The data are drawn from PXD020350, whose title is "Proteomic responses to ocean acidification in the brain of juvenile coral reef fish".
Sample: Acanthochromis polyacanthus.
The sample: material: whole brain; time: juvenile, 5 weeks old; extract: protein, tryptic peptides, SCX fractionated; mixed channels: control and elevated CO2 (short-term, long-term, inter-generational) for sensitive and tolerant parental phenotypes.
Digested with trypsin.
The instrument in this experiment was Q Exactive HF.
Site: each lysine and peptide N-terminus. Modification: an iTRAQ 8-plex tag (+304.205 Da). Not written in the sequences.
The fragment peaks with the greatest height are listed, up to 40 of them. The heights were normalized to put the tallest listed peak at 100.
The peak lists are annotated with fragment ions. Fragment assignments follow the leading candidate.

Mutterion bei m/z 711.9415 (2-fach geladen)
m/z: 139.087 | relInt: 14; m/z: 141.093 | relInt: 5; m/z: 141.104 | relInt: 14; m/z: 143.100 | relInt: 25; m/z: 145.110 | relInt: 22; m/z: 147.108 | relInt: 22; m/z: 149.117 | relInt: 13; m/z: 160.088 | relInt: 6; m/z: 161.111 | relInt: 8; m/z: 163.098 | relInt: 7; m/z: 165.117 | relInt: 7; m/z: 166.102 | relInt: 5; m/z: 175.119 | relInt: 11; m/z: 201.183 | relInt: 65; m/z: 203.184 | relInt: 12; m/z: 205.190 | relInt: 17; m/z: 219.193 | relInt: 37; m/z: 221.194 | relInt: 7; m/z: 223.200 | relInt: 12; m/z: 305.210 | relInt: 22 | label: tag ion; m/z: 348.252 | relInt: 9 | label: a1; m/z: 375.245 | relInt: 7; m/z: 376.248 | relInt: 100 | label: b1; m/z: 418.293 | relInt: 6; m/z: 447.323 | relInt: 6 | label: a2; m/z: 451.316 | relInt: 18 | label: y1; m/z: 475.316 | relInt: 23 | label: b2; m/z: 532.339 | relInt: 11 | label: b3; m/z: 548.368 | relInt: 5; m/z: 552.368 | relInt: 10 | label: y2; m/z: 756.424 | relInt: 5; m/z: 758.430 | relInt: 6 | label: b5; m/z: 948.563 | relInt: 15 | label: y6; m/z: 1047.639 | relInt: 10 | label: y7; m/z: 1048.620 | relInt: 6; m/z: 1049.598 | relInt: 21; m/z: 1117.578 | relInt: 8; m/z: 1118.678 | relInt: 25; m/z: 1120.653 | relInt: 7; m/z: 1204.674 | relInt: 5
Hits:
  AVGPEITK, 0.99
Modified residues: only the fixed ones; Chemical formula: C50[13C]14H111N15[15N]2O18; Explained intensity: 36%; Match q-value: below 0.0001; Measured neutral mass: 1421.868 Da